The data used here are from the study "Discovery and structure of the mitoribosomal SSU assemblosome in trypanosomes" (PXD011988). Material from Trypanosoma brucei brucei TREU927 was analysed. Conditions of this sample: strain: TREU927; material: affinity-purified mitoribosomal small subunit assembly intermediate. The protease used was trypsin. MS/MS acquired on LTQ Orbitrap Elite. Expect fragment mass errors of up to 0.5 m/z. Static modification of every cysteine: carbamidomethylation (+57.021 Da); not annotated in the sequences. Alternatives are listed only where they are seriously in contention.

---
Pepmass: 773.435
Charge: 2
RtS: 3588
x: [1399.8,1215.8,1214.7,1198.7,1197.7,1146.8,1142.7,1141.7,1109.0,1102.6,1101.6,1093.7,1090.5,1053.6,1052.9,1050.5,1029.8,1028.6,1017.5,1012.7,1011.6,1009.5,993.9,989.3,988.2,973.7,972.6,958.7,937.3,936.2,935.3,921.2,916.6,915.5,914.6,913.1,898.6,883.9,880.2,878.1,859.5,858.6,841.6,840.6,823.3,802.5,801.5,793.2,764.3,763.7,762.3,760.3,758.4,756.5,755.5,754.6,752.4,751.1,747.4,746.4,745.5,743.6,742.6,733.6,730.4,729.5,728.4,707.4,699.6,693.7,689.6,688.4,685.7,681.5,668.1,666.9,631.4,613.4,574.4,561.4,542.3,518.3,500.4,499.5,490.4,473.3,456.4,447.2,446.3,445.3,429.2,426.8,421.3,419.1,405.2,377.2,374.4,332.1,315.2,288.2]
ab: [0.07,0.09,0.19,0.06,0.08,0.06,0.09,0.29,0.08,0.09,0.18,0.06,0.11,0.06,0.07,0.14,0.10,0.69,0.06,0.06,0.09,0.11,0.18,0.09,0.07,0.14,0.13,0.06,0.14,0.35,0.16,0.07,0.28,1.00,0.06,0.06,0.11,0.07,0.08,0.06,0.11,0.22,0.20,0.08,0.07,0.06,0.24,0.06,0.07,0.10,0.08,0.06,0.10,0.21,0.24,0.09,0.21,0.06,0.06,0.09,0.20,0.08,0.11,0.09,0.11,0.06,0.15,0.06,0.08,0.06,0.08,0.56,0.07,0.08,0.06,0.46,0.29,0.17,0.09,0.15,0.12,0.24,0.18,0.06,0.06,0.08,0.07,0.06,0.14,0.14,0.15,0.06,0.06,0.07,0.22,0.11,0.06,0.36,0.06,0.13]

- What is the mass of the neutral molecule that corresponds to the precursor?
  1544.855 Da, which is the difference m/z − 1.00728 multiplied by 2.

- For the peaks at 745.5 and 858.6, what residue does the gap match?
  The separation is 113.1, consistent with leucine or isoleucine (L/I) at residue mass 113.1.

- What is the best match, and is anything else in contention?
  #1 ASFVLINLNEIGQK: 0.99

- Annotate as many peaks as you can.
  y(3)+ = 332.1, y(4)+ = 445.3, y(5)+ = 574.4, y(6)+ = 688.4, y(7)+ = 801.5, y(8)+ = 915.5, y(9)+ = 1028.6, y(10)+ = 1141.7, b(4)+ = 405.2, b(5)+ = 518.3, b(6)+ = 631.4, b(7)+ = 745.5, b(8)+ = 858.6, b(9)+ = 972.6, b(10)+ = 1101.6, b(11)+ = 1214.7, b(13)+ = 1399.8, y(3)-NH3+ = 315.2, y(9)-NH3+ = 1011.6, b(3)-H2O+ = 288.2, b(5)-H2O+ = 500.4, b(6)-H2O+ = 613.4, b(7)-NH3+ = 728.4, b(8)-NH3+ = 841.6, b(11)-NH3+ = 1197.7, a(4)+ = 377.2, a(5)+ = 490.4, y(6)+ iso1 = 689.6, b(7)-NH3+ iso1 = 729.5, b(7)+ iso1 = 746.4, y(7)+ iso1 = 802.5, b(8)+ iso1 = 859.5, y(8)+ iso1 = 916.6, y(9)-NH3+ iso1 = 1012.7, y(9)+ iso1 = 1029.8, b(10)+ iso1 = 1102.6, y(10)+ iso1 = 1142.7, b(11)-NH3+ iso1 = 1198.7, b(11)+ iso1 = 1215.8

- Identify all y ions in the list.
  y3, y4, y5, y6, y7, y8, y9 and y10.

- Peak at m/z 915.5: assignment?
  It is y(8)+ at m/z 915.5: the last 8 residues (NLNEIGQK), charge 1+.